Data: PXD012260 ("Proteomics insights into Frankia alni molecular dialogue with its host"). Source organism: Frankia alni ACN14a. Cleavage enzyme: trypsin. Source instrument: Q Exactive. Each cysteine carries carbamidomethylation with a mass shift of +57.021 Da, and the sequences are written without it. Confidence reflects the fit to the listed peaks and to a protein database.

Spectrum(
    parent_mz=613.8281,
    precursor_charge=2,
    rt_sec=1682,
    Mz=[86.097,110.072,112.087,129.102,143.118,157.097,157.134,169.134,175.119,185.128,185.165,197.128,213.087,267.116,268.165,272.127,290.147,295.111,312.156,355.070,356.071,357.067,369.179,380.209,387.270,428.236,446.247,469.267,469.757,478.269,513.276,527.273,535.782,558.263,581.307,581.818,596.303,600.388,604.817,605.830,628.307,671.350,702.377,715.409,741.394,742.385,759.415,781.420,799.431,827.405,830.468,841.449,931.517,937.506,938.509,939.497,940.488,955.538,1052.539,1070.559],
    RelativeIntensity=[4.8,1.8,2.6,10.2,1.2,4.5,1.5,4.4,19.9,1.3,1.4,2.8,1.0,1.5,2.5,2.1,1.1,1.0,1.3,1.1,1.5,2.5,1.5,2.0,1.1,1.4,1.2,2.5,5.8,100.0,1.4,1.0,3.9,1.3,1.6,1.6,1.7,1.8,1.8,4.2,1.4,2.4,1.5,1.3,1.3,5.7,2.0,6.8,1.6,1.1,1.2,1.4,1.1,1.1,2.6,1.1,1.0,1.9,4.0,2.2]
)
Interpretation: GVDPVALERDR
Est. probability: 99%
Mods: none
Formula: C51H87N17O18
Calculated monoisotopic mass: 1225.6415 Da
Precursor error: +0.1 ppm
Cleavages seen: 7 of 10
Protein: Acyl-ACP desaturase (FRAAL0670, Q0RSW0)
Residues: 119-129
Stretches of unproven order: G1-V2, A6-E8
Assignments: 175.119 y_1+; 290.147 y_2+; 446.247 y_3+; 759.415 y_6+; 380.209 y_6++; 955.538 y_8+; 478.269 y_8++; 1070.559 y_9+; 535.782 y_9++; 157.097 b_2+; 272.127 b_3+; 369.179 b_4+; 781.420 b_8+; 937.506 b_9+; 469.267 b_9++; 1052.539 b_10+; 428.236 y_3-H2O+; 558.263 y_4-NH3+; 671.350 y_5-NH3+; 741.394 y_6-H2O+; 742.385 y_6-NH3+; 841.449 y_7-NH3+; 938.509 y_8-NH3+; 469.757 y_8-NH3++; 527.273 y_9-NH3++; 129.102 a_2+; 604.817 precursor-H2O++; 157.134 AL-CO internal; 169.134 PV-CO internal; 185.128 AL internal; 197.128 PV internal; 213.087 DP internal; 268.165 PVA internal; 312.156 VDP internal; 86.097 immonium L/I; 112.087 immonium R-NH3
Probable co-eluting peptide: RLQDDAQLIR, charge 2, m/z 614.34; its peaks: 513.276 b_4+; 600.388 y_5+; 628.307 b_5+; 715.409 y_6+; 827.405 b_7+; 940.488 b_8+